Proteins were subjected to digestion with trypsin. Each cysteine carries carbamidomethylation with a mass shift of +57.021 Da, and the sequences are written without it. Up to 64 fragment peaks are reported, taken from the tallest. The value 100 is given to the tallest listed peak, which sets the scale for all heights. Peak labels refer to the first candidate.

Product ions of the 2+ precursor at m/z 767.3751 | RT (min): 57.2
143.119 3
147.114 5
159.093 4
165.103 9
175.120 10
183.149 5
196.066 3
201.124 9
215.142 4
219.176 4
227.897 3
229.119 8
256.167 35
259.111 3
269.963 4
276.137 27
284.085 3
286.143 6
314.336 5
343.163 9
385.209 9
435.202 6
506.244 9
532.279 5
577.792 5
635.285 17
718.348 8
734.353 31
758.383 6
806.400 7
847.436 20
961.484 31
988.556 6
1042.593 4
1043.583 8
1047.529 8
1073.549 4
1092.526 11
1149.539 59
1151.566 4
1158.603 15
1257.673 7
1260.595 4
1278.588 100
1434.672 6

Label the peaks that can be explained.
y11	1278.59
y10	1149.54
b2	256.17
y6	734.35
y8	961.48
y7	847.44
y5	635.29
y9	1092.53
y1	175.12
internal VE-CO	201.12
y4	506.24
b3	385.21
internal K[+27.9949]EG	343.16
internal VE	229.12
internal K[+27.9949]E	286.14
y12	1434.67
y3	435.20

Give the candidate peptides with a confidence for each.
VK[+27.9949]EGMNIVEAMER, probability 0.90

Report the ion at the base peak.
The ion y11 accounts for m/z 1278.588: the last 11 residues (EGMNIVEAMER), charge 1+.

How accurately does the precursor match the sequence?
Using the theoretical m/z of 767.3736, one obtains an error of +1.9 ppm.

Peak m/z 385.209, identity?
The peak at m/z 385.209 is b3: the first 3 residues (VKE), charge 1+.

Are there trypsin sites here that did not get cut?
No, none.